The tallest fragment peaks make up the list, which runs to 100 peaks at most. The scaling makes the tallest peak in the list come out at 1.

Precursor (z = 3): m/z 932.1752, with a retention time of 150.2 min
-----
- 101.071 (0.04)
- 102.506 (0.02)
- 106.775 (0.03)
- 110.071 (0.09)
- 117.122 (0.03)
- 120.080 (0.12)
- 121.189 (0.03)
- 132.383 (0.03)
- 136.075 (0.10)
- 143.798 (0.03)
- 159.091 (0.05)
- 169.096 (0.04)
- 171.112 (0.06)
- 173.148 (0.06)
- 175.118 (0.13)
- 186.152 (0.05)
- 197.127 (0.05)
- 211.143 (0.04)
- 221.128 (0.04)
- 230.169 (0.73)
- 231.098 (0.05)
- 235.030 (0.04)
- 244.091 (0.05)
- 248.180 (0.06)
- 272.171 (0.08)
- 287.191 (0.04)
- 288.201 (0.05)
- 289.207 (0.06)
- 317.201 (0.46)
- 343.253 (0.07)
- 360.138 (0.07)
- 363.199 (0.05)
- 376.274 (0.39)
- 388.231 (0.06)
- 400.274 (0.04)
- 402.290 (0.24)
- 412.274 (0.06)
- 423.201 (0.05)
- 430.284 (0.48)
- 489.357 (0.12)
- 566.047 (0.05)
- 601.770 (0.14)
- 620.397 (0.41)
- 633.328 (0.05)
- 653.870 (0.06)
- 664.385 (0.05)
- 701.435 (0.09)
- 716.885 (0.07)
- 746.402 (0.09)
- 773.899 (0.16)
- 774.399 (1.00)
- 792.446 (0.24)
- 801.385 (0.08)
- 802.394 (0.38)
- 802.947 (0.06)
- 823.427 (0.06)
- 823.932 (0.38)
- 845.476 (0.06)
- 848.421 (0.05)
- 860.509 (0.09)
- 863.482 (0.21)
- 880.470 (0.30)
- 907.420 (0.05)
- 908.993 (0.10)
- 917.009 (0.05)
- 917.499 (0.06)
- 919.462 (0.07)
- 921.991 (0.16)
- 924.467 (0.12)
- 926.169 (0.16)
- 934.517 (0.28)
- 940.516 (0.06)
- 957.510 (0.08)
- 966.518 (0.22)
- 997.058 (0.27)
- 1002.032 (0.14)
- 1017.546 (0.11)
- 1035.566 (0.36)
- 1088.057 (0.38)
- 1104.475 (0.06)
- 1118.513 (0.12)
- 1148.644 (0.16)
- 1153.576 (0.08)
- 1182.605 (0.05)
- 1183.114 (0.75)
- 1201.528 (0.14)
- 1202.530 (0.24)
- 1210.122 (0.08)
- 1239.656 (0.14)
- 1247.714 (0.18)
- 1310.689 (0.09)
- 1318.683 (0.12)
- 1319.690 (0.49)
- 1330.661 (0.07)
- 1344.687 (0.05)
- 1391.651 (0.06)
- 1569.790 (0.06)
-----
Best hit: [+229.1629]-SLPC[+57.0215]DIC[+57.0215]K[+229.1629]DVITAAGDMLK[+229.1629]
Certainty: 99%
Modified residues: a TMT 6/10/11-plex tag on the N-terminus, carbamidomethylation on C4, carbamidomethylation on C7, a TMT 6/10/11-plex tag on K8 and a TMT 6/10/11-plex tag on K19; Chemical formula: C112[13C]12H211N26[15N]3O36S3; Calculated mass: 2793.5047 Da; Precursor error: -0.3 ppm; Intensity explained: 68%; Backbone bonds with an ion: 15 of 18; Protein: Prosaposin (PSAP, A0ABI7YHN0); Location: 107-125; Organism: Felis catus; Order taken from the database: P3-D5, G15-D16
Peak annotations: int. LP (211.143), intact tag (230.169), int. AGD (244.091), a1 (289.207), b1 (317.201), y1 (376.274), a2 (402.290), b2-H2O (412.274), b2 (430.284), y2 (489.357), y3 (620.397), b8 2+ (716.885), int. DIC[+57.0215]K[+229.1629] (746.402), b9 2+ (774.399), y5 (792.446), b5 (802.394), b10 2+ (823.932), y6-H2O (845.476), y12 2+ (860.509), y6 (863.482), b11 2+ (880.470), y7-NH3 (917.499), b12-H2O 2+ (921.991), precursor-H2O 3+ (926.169), y7 (934.517), y13 2+ (940.516), b13-H2O 2+ (957.510), b13 2+ (966.518), y14 2+ (997.058), b14 2+ (1002.032), y8-H2O (1017.546), y8 (1035.566), b16 2+ (1088.057), y9 (1148.644), b17 2+ (1153.576), y17 2+ (1183.114), b18 2+ (1210.122), y18 2+ (1239.656), y10 (1247.714)

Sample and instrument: Organism: Felis catus. Sample details: material: kidney cortex. The peptides result from digestion with trypsin. The measurements were made on Orbitrap Fusion Lumos.